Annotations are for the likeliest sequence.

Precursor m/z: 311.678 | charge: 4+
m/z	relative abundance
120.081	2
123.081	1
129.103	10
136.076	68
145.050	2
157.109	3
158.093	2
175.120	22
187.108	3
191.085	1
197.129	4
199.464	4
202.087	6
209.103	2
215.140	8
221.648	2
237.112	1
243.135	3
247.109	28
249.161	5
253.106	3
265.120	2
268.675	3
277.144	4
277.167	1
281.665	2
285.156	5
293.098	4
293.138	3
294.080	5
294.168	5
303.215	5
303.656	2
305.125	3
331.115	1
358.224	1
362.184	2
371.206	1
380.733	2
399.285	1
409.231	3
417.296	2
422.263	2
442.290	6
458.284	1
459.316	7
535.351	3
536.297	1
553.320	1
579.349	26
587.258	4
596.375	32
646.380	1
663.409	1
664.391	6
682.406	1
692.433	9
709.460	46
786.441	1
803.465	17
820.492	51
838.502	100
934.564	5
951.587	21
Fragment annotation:
175.120: y_1+
303.215: y_2+
459.316: y_3+
596.375: y_4+
199.464: y_4+++
709.460: y_5+
838.502: y_6+
951.587: y_7+
157.109: y_1-H2O+
158.093: y_1-NH3+
442.290: y_3-NH3+
221.648: y_3-NH3++
579.349: y_4-NH3+
692.433: y_5-NH3+
820.492: y_6-H2O+
934.564: y_7-NH3+
265.120: a_2+
215.140: internal-IE-CO
243.135: internal-IE
294.168: internal-HR
422.263: internal-HRK
535.351: internal-LHRK
536.297: internal-ELHR
136.076: imm. Y
Ranked matches:
1) EYIELHRKR, 99%
PTMs: none; Chemical formula: C55H90N18O15; Bond coverage: 7 of 8; Species: Homo sapiens; Observed mass: 1242.683 Da; Residues whose order the peaks leave open: E1-Y2

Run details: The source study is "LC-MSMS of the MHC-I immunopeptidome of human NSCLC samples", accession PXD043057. The sample is from Homo sapiens. Conditions of this sample: material: lung tumor tissue; clinical group: non-small cell lung carcinoma; extract: MHC class I immunoprecipitation (W6/32), eluted peptides. No enzymatic digestion preceded the measurement of these peptides. The mass spectrometer used for acquisition was orbitrap.